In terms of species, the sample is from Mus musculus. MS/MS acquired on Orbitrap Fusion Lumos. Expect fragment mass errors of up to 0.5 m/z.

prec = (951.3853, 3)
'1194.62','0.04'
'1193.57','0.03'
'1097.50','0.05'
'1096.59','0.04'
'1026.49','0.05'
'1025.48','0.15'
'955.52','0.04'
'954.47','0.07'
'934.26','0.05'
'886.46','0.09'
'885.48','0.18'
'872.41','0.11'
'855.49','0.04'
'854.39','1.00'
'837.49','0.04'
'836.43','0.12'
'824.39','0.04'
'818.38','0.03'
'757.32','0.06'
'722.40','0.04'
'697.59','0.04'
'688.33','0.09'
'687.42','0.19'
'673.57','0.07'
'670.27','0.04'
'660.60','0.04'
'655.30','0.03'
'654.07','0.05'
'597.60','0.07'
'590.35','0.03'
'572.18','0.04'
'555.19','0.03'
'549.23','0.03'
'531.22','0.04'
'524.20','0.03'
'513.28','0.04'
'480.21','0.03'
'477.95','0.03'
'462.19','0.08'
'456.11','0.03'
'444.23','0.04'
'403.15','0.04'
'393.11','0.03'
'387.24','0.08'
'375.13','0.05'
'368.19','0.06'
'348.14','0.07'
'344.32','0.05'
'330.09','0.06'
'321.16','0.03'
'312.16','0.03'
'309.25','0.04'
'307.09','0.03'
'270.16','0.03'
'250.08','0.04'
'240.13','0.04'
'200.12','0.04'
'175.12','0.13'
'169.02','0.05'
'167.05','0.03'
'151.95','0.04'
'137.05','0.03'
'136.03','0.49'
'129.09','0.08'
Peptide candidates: no confident match
Measured neutral mass: 2851.134 Da